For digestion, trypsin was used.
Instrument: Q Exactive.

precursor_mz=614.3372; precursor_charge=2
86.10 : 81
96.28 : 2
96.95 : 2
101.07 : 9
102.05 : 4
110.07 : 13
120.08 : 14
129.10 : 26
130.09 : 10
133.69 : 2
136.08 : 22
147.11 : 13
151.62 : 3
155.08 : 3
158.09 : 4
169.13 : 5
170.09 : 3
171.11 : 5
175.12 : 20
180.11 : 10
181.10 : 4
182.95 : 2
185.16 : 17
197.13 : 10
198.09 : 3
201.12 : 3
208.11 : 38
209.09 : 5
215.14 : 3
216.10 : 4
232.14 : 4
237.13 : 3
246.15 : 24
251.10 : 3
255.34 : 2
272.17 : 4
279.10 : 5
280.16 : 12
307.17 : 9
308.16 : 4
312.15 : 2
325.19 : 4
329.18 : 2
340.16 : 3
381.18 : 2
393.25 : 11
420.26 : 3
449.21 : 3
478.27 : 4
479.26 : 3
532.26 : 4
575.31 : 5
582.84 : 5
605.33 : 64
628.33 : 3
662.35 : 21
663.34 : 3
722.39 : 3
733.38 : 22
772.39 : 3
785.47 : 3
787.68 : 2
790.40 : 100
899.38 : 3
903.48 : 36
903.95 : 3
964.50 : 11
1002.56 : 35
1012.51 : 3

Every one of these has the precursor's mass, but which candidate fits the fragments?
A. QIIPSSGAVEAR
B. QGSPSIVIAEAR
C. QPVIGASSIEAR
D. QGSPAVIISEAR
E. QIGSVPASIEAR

Best fit: C
Compare the matched b and y ions: 2 for A, 2 for B, 9 for C, 3 for D and 3 for E.

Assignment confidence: 99%
Peak assignments: Imm-L/I = 86.10, a1+ = 101.07, Imm-E = 102.05, y1-NH3+ = 158.09, internal-PV-CO = 169.13, internal-IG = 171.11, y1+ = 175.12, internal-PV = 197.13, internal-GAS-H2O = 198.09, internal-SI = 201.12, b2-H2O+ = 208.11, b2-NH3+ = 209.09, internal-GAS = 216.10, y2+ = 246.15, b3-H2O+ = 307.17, b3-NH3+ = 308.16, b3+ = 325.19, b4-H2O+ = 420.26, b5-NH3+ = 478.27, y5+ = 575.31, prec-H2O++ = 605.33, y6+ = 662.35, b8-H2O+ = 722.39, y7+ = 733.38, y8-H2O+ = 772.39, y8+ = 790.40, y9+ = 903.48, b10-H2O+ = 964.50, y10+ = 1002.56